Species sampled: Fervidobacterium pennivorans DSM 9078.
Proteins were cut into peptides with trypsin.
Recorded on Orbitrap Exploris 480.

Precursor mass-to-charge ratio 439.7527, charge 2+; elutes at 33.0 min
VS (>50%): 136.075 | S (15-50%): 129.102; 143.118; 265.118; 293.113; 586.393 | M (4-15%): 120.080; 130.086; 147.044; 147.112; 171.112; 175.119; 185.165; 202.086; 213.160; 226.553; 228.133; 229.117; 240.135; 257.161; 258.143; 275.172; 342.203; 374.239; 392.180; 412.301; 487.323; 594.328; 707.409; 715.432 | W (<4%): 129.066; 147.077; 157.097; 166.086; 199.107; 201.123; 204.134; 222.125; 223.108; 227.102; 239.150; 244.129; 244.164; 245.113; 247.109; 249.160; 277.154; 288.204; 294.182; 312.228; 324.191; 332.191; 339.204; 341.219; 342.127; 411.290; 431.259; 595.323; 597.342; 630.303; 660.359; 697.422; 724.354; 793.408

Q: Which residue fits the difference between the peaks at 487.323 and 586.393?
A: Observed difference: 99.070. Matching residue: valine (V). Residue mass: 99.068.

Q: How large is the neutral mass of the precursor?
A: It is 877.491 Da, since (m/z − 1.00728) × 2 gives that value.

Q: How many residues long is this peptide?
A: It has 7 residues.

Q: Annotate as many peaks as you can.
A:
m/z 136.08: immonium Y
m/z 265.12: a2
m/z 129.10: y1-H2O
m/z 293.11: b2
m/z 586.39: y5
m/z 258.14: y2-NH3
m/z 374.24: y3
m/z 275.17: y2
m/z 213.16: VL internal
m/z 147.11: y1
m/z 487.32: y4
m/z 257.16: y2-H2O
m/z 715.43: y6
m/z 130.09: y1-NH3
m/z 228.13: VQ internal
m/z 185.17: VL-CO internal
m/z 392.18: b3
m/z 342.20: EVL internal
m/z 229.12: EV internal
m/z 697.42: y6-H2O
m/z 201.12: EV-CO internal
m/z 312.23: VLV internal
m/z 324.19: EVL-H2O internal
m/z 341.22: LVQ internal
m/z 244.16: y4^2

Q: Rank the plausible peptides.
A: YEVLVQK
Match confidence: near certain, 99%

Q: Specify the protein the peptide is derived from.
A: Fructose-1-phosphate kinase/fructose-6-phosphate kinase (Ferpe_1080, H9UCE2), residues 128 to 134.